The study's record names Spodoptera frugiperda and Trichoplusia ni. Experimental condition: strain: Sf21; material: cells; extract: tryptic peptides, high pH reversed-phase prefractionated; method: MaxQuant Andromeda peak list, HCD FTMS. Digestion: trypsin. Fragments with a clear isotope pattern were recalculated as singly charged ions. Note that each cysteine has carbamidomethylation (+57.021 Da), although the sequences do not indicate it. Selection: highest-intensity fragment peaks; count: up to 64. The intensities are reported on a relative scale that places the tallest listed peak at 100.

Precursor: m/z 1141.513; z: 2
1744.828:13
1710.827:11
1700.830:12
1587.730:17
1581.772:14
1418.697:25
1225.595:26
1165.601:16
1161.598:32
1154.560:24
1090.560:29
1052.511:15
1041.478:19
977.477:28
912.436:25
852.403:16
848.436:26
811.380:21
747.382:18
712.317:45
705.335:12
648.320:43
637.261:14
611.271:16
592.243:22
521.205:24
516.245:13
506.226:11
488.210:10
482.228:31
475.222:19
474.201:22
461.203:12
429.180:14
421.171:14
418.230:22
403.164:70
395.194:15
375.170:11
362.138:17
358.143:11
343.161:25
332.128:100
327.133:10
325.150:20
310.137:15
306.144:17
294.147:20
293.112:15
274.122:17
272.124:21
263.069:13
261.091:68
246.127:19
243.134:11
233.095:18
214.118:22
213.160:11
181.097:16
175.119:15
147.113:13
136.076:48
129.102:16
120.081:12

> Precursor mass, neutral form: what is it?
Applying (m/z − 1.00728) × 2 yields 2281.011 Da.

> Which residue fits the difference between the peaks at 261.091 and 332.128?
Subtraction gives 71.037, which matches the residue mass of alanine (A) (71.037).

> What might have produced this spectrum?
MEAAAYYEQALETVTESTM(ox)K
Match probability: 0.99

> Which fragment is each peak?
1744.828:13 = y15-CH4SO
1710.827:11 = n/a
1700.830:12 = n/a
1587.730:17 = n/a
1581.772:14 = y14-CH4SO
1418.697:25 = y13-CH4SO
1225.595:26 = y11
1165.601:16 = n/a
1161.598:32 = y11-CH4SO
1154.560:24 = y10
1090.560:29 = y10-CH4SO
1052.511:15 = n/a
1041.478:19 = y9
977.477:28 = y9-CH4SO
912.436:25 = y8
852.403:16 = n/a
848.436:26 = y8-CH4SO
811.380:21 = y7
747.382:18 = n/a
712.317:45 = y6
705.335:12 = n/a
648.320:43 = y6-CH4SO
637.261:14 = b6
611.271:16 = y5
592.243:22 = n/a
521.205:24 = n/a
516.245:13 = n/a
506.226:11 = n/a
488.210:10 = n/a
482.228:31 = y4
475.222:19 = n/a
474.201:22 = b5
461.203:12 = n/a
429.180:14 = n/a
421.171:14 = int. YEQ
418.230:22 = y4-CH4SO
403.164:70 = b4
395.194:15 = y3
375.170:11 = a4
362.138:17 = n/a
358.143:11 = n/a
343.161:25 = int. EAAA
332.128:100 = b3
327.133:10 = int. YY
325.150:20 = n/a
310.137:15 = n/a
306.144:17 = int. AAY
294.147:20 = y2
293.112:15 = int. YE
274.122:17 = n/a
272.124:21 = int. EAA
263.069:13 = n/a
261.091:68 = b2
246.127:19 = n/a
243.134:11 = int. LE
233.095:18 = a2
214.118:22 = int. AAA
213.160:11 = n/a
181.097:16 = n/a
175.119:15 = n/a
147.113:13 = y1
136.076:48 = imm(Y)
129.102:16 = y1-H2O
120.081:12 = n/a

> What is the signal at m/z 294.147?
The peak at m/z 294.147 is the ion y2, which here means the last 2 residues (MK), charge 1+.